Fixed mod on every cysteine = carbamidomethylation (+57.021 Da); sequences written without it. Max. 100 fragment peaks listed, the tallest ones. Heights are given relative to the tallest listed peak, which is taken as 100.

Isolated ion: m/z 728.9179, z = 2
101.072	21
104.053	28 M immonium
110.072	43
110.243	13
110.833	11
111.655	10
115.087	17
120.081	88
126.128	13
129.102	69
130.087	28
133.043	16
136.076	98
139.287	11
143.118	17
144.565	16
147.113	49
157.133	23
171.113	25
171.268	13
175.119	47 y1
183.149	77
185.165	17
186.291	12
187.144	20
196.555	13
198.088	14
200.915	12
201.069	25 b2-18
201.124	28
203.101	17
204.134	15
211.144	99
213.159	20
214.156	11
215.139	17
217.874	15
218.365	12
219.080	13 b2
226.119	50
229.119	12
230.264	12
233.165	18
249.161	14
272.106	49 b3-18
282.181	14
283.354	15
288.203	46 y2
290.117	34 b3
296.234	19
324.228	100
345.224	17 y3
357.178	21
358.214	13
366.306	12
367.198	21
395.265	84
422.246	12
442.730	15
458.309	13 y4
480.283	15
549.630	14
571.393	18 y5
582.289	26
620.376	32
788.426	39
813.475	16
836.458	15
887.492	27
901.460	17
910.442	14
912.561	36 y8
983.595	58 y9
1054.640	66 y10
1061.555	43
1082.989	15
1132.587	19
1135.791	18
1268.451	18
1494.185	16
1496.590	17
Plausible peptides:
- MSALAANNLLLGLR | high, 99%
PTMs: none | Formula: C63H113N19O18S | Backbone bonds with an ion: 10 of 13 | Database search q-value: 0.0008 | Source protein: Glyoxylate reductase/hydroxypyruvate reductase (grhprb, A0A8C4IWT2) | Species: Dicentrarchus labrax | Peptide ends: one end was not made by the enzyme | Stretches of unproven order: M1-S2, N7-L9

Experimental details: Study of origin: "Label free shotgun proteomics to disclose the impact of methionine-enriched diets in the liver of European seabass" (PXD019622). The sample originates from Dicentrarchus labrax. The sample: material: liver; time: 85 days of feeding. enzyme=trypsin. The instrument was Q Exactive.